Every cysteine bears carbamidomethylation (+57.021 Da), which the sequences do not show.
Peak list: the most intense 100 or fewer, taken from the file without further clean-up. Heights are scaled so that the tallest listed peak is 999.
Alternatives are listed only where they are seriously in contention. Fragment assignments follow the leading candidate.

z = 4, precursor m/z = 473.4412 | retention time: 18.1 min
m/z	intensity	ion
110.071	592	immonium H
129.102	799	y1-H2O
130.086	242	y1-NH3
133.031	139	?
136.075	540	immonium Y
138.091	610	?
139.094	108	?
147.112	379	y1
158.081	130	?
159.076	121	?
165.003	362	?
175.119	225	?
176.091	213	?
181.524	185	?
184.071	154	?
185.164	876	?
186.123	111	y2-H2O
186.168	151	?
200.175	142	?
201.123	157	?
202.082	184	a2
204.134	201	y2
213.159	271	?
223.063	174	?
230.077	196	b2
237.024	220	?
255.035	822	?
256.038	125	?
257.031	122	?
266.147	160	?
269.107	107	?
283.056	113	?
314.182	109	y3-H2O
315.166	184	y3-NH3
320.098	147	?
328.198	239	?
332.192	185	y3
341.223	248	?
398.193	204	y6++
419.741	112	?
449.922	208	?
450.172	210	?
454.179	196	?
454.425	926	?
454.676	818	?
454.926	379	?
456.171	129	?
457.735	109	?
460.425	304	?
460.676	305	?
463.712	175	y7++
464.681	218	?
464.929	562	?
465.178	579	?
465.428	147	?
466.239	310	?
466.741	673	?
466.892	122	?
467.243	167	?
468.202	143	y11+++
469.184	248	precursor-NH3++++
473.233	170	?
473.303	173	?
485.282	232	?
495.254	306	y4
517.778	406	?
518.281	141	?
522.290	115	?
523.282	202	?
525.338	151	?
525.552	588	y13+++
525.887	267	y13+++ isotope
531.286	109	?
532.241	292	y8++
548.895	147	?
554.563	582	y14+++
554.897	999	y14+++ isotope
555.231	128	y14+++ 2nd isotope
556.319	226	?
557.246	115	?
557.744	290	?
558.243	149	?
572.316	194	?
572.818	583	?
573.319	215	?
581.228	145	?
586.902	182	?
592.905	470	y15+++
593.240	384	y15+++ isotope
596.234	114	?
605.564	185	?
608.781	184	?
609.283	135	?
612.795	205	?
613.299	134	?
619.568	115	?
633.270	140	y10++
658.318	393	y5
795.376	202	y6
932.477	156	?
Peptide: NDSGDHSDHMHYYQGK
How sure: firm, 99%
Other contenders: none close
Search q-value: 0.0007
Protein: RNA-binding protein 6 (RBM6, P78332)
Location: 744-759
Neutral mass: 1889.736 Da

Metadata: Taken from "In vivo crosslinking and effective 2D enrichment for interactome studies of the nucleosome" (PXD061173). Sample origin: Homo sapiens. The sample: strain: K562; material: whole cells; treatment: in vivo crosslinking with DSBSO; dose: 2 mM DSBSO; extract: DBCO bead affinity enrichment of crosslinked peptides, size exclusion fractionation; fraction: SEC fraction 9. The proteins underwent trypsin digestion. Fragmentation: HCD; instrument: Orbitrap Eclipse.